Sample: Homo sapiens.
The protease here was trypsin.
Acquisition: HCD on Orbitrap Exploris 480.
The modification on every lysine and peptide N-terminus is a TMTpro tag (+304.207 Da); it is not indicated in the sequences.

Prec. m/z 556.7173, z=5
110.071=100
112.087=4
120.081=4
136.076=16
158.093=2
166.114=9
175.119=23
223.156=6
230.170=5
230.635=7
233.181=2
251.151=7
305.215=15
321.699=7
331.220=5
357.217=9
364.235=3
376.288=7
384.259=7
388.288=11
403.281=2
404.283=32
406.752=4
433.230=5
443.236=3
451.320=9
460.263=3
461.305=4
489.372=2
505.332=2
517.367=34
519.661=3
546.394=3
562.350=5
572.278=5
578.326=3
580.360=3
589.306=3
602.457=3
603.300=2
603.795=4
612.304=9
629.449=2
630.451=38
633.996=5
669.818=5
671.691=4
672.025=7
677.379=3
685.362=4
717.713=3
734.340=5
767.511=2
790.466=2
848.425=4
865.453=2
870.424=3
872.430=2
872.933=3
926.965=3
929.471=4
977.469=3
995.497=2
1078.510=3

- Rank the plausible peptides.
  VILHLKEDQTEYLEERR
Confidence in the match: 0.99
Alternative assignments: -

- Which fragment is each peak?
  175.119 y1+; 331.220 y2+; 166.114 y2++; 460.263 y3+; 230.635 y3++; 589.306 y4+; 865.453 y6+; 433.230 y6++; 612.304 y9++; 669.818 y10++; 734.340 y11++; 633.996 y12+++; 671.691 y13+++; 404.283 b1+; 517.367 b2+; 630.451 b3+; 767.511 b4+; 384.259 b4++; 519.661 b8+++; 562.350 b9+++; 158.093 y1-NH3+; 443.236 y3-NH3+; 572.278 y4-NH3+; 685.362 y5-NH3+; 848.425 y6-NH3+; 977.469 y7-NH3+; 1078.510 y8-NH3+; 603.300 y9-H2O++; 603.795 y9-NH3++; 376.288 a1+; 489.372 a2+; 602.457 a3+; 223.156 internal LH-CO; 251.151 internal LH; 364.235 internal ILH; 546.394 internal LK; 677.379 internal KED; 790.466 internal LKED; 110.071 imm(H); 112.087 imm(R-NH3); 136.076 imm(Y); 305.215 cleaved tag; 672.025 y13+++ isotope

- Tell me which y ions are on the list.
  y1, y2, y3, y4, y6, y9, y10, y11, y12 and y13.

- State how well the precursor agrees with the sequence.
  Since the calculated m/z is 556.7178, the error works out to -0.9 ppm.

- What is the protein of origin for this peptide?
  Heat shock protein HSP 90-alpha (HSP90AA1, P07900), residues 186 to 202 (not unique: other genes encoding it, 2).